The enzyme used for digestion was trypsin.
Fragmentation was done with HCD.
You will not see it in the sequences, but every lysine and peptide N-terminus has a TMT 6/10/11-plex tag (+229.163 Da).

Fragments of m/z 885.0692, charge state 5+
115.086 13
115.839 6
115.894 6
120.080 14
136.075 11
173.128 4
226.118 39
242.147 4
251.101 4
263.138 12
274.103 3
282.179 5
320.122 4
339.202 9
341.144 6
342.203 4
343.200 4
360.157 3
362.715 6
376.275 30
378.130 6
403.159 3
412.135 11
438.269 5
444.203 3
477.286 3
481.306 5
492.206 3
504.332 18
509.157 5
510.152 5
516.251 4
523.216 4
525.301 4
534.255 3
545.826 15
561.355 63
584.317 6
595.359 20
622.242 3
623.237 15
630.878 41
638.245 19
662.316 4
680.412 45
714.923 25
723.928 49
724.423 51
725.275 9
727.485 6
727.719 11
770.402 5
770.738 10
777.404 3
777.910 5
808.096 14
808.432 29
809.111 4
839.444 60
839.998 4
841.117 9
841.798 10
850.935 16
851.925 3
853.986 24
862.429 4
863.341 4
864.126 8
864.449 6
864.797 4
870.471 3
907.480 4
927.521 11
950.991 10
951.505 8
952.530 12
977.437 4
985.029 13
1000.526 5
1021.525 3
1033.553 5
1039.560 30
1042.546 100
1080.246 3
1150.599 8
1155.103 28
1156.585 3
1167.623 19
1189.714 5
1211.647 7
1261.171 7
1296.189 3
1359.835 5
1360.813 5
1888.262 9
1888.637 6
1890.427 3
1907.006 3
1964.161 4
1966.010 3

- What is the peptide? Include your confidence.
  LALSLPHEVAVSPYFDDPQIVSLFGDTIQSIDYGQK
Conf.: 90%

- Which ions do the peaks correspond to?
  376.275 (y1 +K); 504.332 (y2 +Q); 561.355 (y3 +G); 724.423 (y4 +Y); 362.715 (y4^2+); 839.444 (y5 +D); 952.530 (y6 +I); 1039.560 (y7 +S); 1167.623 (y8 +Q); 584.317 (y8^2+); 777.404 (y12^2+); 850.935 (y13^2+ +F); 907.480 (y14^2+ +L); 950.991 (y15^2+ +S); 1000.526 (y16^2+ +V); 727.485 (b5); 481.306 (b7^2+ +PH); 545.826 (b8^2+ +E); 1189.714 (b9 +V); 595.359 (b9^2+); 630.878 (b10^2+ +A); 680.412 (b11^2+ +V); 723.928 (b12^2+ +S); 853.986 (b14^2+ +PY); 927.521 (b15^2+ +F); 985.029 (b16^2+ +D); 1042.546 (b17^2+ +D); 1155.103 (b19^2+ +PQ); 1211.647 (b20^2+ +I); 1261.171 (b21^2+ +V); 1150.599 (y8-NH3); 714.923 (b12-H2O^2+); 1033.553 (b17-H2O^2+); 1296.189 (b22-NH3^2+); 226.118 (int(PQ)); 274.103 (int(GDT)); 320.122 (int(FGD)); 339.202 (int(PQI)); 341.144 (int(DPQ)); 343.200 (int(TIQ)); 378.130 (int(FDD)); 438.269 (int(PQIV)); 523.216 (int(PYFD)); 525.301 (int(PQIVS)); 638.245 (int(PYFDD)); 120.080 (imm(F)); 136.075 (imm(Y)); 777.910 (y12^2+ isotope)

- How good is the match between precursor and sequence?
  The calculated m/z comes out at 885.0722, for an error of -3.4 ppm.

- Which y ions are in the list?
  y1, y2, y3, y4, y5, y6, y7, y8, y12, y13, y14, y15 and y16.

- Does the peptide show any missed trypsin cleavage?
  It has none.

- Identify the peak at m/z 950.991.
  m/z 950.991: y15^2+, the last 15 residues (SLFGDTIQSIDYGQK), charge 2+.